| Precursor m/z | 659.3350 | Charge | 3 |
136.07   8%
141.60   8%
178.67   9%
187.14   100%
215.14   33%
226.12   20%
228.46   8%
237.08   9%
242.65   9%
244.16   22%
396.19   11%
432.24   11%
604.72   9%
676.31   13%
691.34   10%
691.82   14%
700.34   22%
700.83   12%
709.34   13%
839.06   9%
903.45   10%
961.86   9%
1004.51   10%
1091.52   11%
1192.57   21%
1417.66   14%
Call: TLSGSIPQTSTNLEDSTPK
Estimated confidence: almost certain
Modifications: none
Monoisotopic mass: 1974.9746 Da
Share of listed intensity explained: 74%
Bond coverage: 9 of 18
From protein: RNA helicase (ddx-19, Q22308)
Position in protein: 152-170
Organism: Caenorhabditis elegans
Observed mass: 1974.983 Da
Residues the ladder does not order: T1-L2, S3-I6, P7-Q8, N12-L13, E14-D15, S16-T17, P18-K19
Peak identities: 244.16 y2, 432.24 y4, 676.31 y6, 903.45 y8, 1004.51 y9, 1091.52 y10, 1192.57 y11, 1417.66 y13, 709.34 y13++, 215.14 b2, 700.34 y13-H2O++, 700.83 y13-NH3++, 187.14 a2, 226.12 internal PQ

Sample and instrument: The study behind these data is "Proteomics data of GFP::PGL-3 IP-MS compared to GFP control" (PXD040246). Species: Caenorhabditis elegans. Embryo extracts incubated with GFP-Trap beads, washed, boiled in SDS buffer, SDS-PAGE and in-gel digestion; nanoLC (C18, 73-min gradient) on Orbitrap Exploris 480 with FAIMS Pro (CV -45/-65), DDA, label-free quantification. Sample details: material: embryos; treatment: heat stress (26 °C); extract: GFP-Trap immunoprecipitation. Digestion: trypsin. Measured on Orbitrap Exploris 480 (HCD).